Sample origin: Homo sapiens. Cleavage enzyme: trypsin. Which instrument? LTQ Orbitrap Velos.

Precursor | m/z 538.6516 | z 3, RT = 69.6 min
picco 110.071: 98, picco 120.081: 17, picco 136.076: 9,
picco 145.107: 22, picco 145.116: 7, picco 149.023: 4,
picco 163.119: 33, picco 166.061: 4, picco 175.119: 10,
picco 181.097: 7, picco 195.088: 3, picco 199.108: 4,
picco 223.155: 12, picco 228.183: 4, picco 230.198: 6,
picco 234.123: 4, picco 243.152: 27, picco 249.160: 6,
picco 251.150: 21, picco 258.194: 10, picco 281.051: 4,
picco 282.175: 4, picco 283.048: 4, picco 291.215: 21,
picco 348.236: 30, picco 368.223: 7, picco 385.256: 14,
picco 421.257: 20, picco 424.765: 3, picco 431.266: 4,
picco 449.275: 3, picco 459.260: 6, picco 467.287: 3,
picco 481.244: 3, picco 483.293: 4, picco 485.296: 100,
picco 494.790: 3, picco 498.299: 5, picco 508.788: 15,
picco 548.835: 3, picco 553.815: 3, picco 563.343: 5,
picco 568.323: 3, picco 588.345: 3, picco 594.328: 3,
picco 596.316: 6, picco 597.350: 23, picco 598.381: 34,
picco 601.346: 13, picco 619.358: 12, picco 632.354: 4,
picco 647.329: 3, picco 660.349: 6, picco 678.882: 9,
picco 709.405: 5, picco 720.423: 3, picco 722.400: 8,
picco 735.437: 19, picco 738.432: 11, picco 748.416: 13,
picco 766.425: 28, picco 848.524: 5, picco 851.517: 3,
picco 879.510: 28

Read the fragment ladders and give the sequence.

The precursor ion (m/z 538.6516, charge 3+) has a neutral mass of 1612.933 Da.

The y ions, taken from the C-terminus, build up from water plus a proton (19.018):
y1 291.215: +272.197 = K(+144.10)
y2 348.236: +57.021 = G
y3 485.296: +137.060 = H
y4 598.381: +113.085 = L/I
y5 735.437: +137.056 = H
y6 848.524: +113.087 = L/I
Final y -> MH+: 765.42 = a gap, not read here

With a proton (1.007) as the starting point, the b ladder from the N-terminus reads:
b1 258.194: +257.187 = L/I with the terminal +144.10
b2 421.257: +163.063 = Y
b4 619.358: +198.101 = a gap that may be P + T (this step gives no order)
b5 766.425: +147.067 = F
b6 879.510: +113.085 = L/I

That gives [iTRAQ4plex]-LY<gap 198.101>FLHLHGK[iTRAQ4plex]; these steps do not settle the rest. Any L could be I.

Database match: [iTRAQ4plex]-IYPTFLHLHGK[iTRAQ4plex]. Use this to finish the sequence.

Gap 198.101 -> PT (198.100)
Calculated mass 1612.933 Da; observed 1612.933 Da.

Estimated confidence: 99%
Assigned peaks:
485.296: y3
110.071: imm(H)
598.381: y4
348.236: y2
766.425: b5
879.510: b6
243.152: y3++
597.350: y9++
291.215: y1
251.150: internal LH
421.257: b2
735.437: y5
120.081: imm(F)
508.788: b7++
748.416: b5-H2O
601.346: b4-H2O
223.155: internal LH-CO
619.358: b4
738.432: a5
258.194: b1
678.882: y10++
136.076: imm(Y)
368.223: y5++
181.097: internal PT-H2O
230.198: a1
459.260: internal PTFL
596.316: internal PTFLH
498.299: y7++
709.405: internal PTFLHL
848.524: y6
199.108: internal PT
588.345: y9-H2O++
467.287: y3-H2O
851.517: a6
424.765: y6++
195.088: internal HG